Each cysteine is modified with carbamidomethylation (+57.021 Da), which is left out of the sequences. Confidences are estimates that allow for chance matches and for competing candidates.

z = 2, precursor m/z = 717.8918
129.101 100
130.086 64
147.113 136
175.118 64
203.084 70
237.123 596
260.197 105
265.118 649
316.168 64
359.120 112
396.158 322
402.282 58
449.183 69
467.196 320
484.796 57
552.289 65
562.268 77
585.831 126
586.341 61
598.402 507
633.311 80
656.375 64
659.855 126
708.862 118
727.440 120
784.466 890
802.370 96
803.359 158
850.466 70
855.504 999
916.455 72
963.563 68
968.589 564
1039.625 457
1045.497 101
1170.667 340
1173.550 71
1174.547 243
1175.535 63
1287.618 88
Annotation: 855.504 [y(8)], 784.466 [y(7)], 265.118 [b(2)], 237.123 [a(2)], 968.589 [y(9)], 598.402 [y(5)], 1039.625 [y(10)], 1170.667 [y(11)], 396.158 [b(3)], 467.196 [b(4)], 147.113 [y(1)], 585.831 [y(11)^2], 727.440 [y(6)], 129.101 [y(1)-H2O], 633.311 [b(6)-H2O], 562.268 [b(5)-H2O], 203.084 [internal MA], 449.183 [b(4)-H2O], 316.168 [internal MAL], 130.086 [y(1)-NH3], 402.282 [y(3)], 484.796 [y(9)^2]
Interpretation: TYMALAGEPVRVK
ID confidence: 99%
Calculated mass: 1433.7701 Da | Error: -0.7 ppm | Order taken from the database: T1-Y2, P9-V10, R11-V12

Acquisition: Experimental condition: run type: standard. Method used for fragmentation: HCD. Source: synthetic peptides.